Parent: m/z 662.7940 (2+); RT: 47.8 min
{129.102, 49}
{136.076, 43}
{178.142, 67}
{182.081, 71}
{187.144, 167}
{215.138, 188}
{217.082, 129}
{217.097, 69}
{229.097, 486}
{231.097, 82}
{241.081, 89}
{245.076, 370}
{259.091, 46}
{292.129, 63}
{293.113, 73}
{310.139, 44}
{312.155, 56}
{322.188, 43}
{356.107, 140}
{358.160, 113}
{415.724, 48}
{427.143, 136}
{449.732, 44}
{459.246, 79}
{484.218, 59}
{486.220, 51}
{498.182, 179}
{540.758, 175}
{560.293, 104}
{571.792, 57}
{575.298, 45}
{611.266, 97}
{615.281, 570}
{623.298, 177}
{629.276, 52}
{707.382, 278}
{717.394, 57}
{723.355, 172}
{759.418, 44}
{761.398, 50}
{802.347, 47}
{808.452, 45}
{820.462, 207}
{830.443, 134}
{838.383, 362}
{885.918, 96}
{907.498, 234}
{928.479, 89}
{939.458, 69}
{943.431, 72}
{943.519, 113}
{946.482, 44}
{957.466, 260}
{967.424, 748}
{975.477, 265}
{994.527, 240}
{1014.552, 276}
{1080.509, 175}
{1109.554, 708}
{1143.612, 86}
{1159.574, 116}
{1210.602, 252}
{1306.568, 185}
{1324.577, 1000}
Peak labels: y2 = 322.188, y3 = 459.246, y4 = 560.293, y5 = 723.355, y6 = 838.383, y7 = 967.424, y7 2+ = 484.218, y8 = 1080.509, y8 2+ = 540.758, b2 = 245.076, b3 = 358.160, a2 = 217.082, prec = 1324.577, immonium Y = 136.076
Peptide call: DEIEDYTHRF (prob. 99%)
Precursor mass error: +0.2 ppm | Intensity explained: 33% | Bond coverage: 7 of 9 | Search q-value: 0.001 | Protein: Protein SCAI (SCAI, Q8N9R8)
Likely also present: ITDSSLGRIAQY, charge 2, m/z 662.35; its peaks: y1 = 182.081, b2 = 215.138, y2 = 310.139, y6 = 707.382, y7 = 820.462, y8 = 907.498, b9 = 943.519, y9 = 994.527, b10 = 1014.552, y10 = 1109.554, y11 = 1210.602

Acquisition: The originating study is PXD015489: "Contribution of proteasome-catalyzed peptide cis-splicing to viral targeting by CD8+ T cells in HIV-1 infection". The sample comes from Homo sapiens. Conditions of this sample: strain: C8166; material: T cell line cells; treatment: HIV-1 IIIB infection; extract: HLA class I-bound peptides (W6/32 immunoprecipitation). The peptides under study were measured in the absence of a protease digestion step. Recorded on Orbitrap Fusion Lumos.